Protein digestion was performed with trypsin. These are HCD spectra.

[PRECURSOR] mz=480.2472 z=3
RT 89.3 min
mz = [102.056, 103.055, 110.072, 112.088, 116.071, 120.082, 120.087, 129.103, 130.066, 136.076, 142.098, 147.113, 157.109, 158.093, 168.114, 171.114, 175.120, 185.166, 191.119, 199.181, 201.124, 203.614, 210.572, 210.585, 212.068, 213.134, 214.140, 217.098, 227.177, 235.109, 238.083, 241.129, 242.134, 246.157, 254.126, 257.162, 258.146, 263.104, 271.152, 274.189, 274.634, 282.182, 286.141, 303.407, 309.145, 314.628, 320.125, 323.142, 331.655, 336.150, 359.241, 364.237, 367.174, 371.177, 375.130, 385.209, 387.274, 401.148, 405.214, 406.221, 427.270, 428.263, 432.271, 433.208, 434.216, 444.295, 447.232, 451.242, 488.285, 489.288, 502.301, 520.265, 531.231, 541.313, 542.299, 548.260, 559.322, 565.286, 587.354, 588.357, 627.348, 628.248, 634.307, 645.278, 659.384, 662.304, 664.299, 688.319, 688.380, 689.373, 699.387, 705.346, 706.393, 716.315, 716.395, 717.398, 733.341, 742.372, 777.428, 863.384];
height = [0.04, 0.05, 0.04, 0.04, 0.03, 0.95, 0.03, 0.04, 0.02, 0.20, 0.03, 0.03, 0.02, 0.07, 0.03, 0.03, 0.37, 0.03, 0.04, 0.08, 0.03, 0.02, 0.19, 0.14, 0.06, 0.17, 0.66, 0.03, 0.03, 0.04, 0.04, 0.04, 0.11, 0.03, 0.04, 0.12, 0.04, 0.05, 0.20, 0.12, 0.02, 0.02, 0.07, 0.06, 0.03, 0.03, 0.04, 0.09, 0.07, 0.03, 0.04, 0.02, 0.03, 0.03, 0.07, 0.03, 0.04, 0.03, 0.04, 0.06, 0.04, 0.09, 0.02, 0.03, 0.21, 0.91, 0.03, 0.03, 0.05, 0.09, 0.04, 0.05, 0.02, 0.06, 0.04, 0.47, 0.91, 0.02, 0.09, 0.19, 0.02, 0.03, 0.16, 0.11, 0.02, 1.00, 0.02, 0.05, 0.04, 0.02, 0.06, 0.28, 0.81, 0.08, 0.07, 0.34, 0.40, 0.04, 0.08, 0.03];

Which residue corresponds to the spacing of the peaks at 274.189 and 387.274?
A gap of 113.085 fits leucine or isoleucine (L/I), residue mass 113.084.

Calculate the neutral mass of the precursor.
Neutral mass: 1437.720 Da; formula: (m/z − 1.00728) × 3.

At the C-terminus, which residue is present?
R = arginine.

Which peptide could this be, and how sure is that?
RNYNNAFDGLVR
Match confidence: confident

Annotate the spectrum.
175.120 y(1)+, 274.189 y(2)+, 387.274 y(3)+, 444.295 y(4)+, 559.322 y(5)+, 706.393 y(6)+, 777.428 y(7)+, 271.152 b(2)+, 434.216 b(3)+, 548.260 b(4)+, 274.634 b(4)++, 662.304 b(5)+, 331.655 b(5)++, 733.341 b(6)+, 367.174 b(6)++, 157.109 y(1)-H2O+, 158.093 y(1)-NH3+, 257.162 y(2)-NH3+, 427.270 y(4)-NH3+, 214.140 y(4)-NH3++, 541.313 y(5)-H2O+, 542.299 y(5)-NH3+, 688.380 y(6)-H2O+, 254.126 b(2)-NH3+, 531.231 b(4)-NH3+, 645.278 b(5)-NH3+, 323.142 b(5)-NH3++, 716.315 b(6)-NH3+, 863.384 b(7)-NH3+, 406.221 a(3)+, 520.265 a(4)+, 634.307 a(5)+, 705.346 a(6)+, 171.114 int GL, 235.109 int FD-CO, 263.104 int FD, 286.141 int DGL, 320.125 int FDG, 385.209 int DGLV, 433.208 int FDGL, 112.088 imm. R-NH3, 120.082 imm. F, 136.076 imm. Y